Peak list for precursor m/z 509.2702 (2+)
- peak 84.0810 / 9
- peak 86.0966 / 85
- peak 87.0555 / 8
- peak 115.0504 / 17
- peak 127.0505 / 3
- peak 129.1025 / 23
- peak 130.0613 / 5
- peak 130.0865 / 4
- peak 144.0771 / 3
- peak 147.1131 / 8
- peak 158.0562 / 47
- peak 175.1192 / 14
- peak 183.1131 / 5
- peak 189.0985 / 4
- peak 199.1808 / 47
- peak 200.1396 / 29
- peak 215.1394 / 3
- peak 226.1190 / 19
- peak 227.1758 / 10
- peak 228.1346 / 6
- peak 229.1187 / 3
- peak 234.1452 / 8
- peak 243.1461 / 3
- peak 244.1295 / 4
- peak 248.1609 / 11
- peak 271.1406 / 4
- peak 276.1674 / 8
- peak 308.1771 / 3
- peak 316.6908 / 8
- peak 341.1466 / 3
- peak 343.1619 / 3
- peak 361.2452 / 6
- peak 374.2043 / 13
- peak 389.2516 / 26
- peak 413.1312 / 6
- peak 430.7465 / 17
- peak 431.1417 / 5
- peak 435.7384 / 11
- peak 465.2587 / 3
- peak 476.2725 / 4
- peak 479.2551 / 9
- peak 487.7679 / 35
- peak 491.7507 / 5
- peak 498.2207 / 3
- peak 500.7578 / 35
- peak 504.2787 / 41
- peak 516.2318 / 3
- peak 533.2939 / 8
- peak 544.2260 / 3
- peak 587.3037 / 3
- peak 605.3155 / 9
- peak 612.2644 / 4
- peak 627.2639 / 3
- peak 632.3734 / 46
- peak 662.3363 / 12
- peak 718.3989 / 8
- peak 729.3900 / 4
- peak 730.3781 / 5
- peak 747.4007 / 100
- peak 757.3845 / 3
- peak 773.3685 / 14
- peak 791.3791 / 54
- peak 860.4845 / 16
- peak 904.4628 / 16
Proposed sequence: (ac)-NIDKDLTR via the M+1 peak
Certainty: 70%
Alternative assignments: (ac)-N(deam)IDKDLTR 20%
A deamidated peptide is hard to tell from a heavier isotope of the unmodified one.
Precursor neutral mass: 1016.526 Da (M+1 peak)
Identified fragments, taking the likeliest candidate:
- peak 84.0810 / 9 "Imm-K-NH3"
- peak 86.0966 / 85 "Imm-L/I"
- peak 87.0555 / 8 "Imm-N"
- peak 115.0504 / 17 "?"
- peak 127.0505 / 3 "?"
- peak 129.1025 / 23 "?"
- peak 130.0613 / 5 "?"
- peak 130.0865 / 4 "?"
- peak 144.0771 / 3 "?"
- peak 147.1131 / 8 "?"
- peak 158.0562 / 47 "?"
- peak 175.1192 / 14 "y(1)"
- peak 183.1131 / 5 "?"
- peak 189.0985 / 4 "?"
- peak 199.1808 / 47 "?"
- peak 200.1396 / 29 "?"
- peak 215.1394 / 3 "internal-LT"
- peak 226.1190 / 19 "?"
- peak 227.1758 / 10 "?"
- peak 228.1346 / 6 "?"
- peak 229.1187 / 3 "internal-ID"
- peak 234.1452 / 8 "?"
- peak 243.1461 / 3 "?"
- peak 244.1295 / 4 "y(4)-NH3²⁺"
- peak 248.1609 / 11 "?"
- peak 271.1406 / 4 "?"
- peak 276.1674 / 8 "y(2)"
- peak 308.1771 / 3 "y(5)-NH3²⁺"
- peak 316.6908 / 8 "y(5)²⁺"
- peak 341.1466 / 3 "?"
- peak 343.1619 / 3 "?"
- peak 361.2452 / 6 "?"
- peak 374.2043 / 13 "y(6)²⁺"
- peak 389.2516 / 26 "y(3)"
- peak 413.1312 / 6 "?"
- peak 430.7465 / 17 "y(7)²⁺"
- peak 431.1417 / 5 "?"
- peak 435.7384 / 11 "?"
- peak 465.2587 / 3 "?"
- peak 476.2725 / 4 "?"
- peak 479.2551 / 9 "?"
- peak 487.7679 / 35 "?"
- peak 491.7507 / 5 "?"
- peak 498.2207 / 3 "?"
- peak 500.7578 / 35 "?"
- peak 504.2787 / 41 "y(4)"
- peak 516.2318 / 3 "?"
- peak 533.2939 / 8 "?"
- peak 544.2260 / 3 "?"
- peak 587.3037 / 3 "?"
- peak 605.3155 / 9 "?"
- peak 612.2644 / 4 "?"
- peak 627.2639 / 3 "?"
- peak 632.3734 / 46 "y(5)"
- peak 662.3363 / 12 "?"
- peak 718.3989 / 8 "?"
- peak 729.3900 / 4 "y(6)-H2O"
- peak 730.3781 / 5 "y(6)-NH3"
- peak 747.4007 / 100 "y(6)"
- peak 757.3845 / 3 "?"
- peak 773.3685 / 14 "?"
- peak 791.3791 / 54 "?"
- peak 860.4845 / 16 "y(7)"
- peak 904.4628 / 16 "?"

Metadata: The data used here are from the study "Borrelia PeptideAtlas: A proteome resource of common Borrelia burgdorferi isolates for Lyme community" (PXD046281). The analysed material came from Borreliella burgdorferi. Sample details: run type: fraction series; strain: B31-5A4; extract: total proteome, high pH reversed-phase fractionation; fraction: fraction 6.